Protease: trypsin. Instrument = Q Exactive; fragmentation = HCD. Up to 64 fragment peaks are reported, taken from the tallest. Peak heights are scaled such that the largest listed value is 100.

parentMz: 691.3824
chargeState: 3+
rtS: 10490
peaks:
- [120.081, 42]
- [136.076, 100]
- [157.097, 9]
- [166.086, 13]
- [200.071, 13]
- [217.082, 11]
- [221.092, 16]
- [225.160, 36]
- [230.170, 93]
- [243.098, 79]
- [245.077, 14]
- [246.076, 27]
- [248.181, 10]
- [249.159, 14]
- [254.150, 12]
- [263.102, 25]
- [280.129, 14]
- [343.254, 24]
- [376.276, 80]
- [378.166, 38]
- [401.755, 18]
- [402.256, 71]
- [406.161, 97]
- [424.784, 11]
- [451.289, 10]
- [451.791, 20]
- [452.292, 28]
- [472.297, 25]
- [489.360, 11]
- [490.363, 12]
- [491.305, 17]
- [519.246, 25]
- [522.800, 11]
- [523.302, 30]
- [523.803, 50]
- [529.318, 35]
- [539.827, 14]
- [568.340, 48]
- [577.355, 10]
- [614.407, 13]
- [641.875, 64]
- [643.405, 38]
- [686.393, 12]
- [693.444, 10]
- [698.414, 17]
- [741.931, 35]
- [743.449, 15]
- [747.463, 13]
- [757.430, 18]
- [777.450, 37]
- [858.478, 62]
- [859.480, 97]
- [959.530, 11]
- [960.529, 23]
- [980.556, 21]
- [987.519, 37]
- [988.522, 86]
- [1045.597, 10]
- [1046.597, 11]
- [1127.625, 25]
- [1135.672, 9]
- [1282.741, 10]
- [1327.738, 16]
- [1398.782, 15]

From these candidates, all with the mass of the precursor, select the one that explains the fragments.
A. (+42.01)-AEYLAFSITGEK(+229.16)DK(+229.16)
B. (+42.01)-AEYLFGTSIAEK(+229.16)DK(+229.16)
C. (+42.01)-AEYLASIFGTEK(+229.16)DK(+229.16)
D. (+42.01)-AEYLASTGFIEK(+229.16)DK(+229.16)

Best fit: C

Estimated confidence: 99%
Peak labels: 120.081 -> imm F | 136.076 -> imm Y | 230.170 -> whole tag | 243.098 -> b2+ | 376.276 -> y1+ | 378.166 -> a3+ | 406.161 -> b3+ | 424.784 -> y3++ | 491.305 -> y2+ | 519.246 -> b4+ | 539.827 -> y5++ | 568.340 -> y6++ | 641.875 -> y7++ | 698.414 -> y8++ | 741.931 -> y9++ | 777.450 -> y10++ | 1135.672 -> y6+ | 1282.741 -> y7+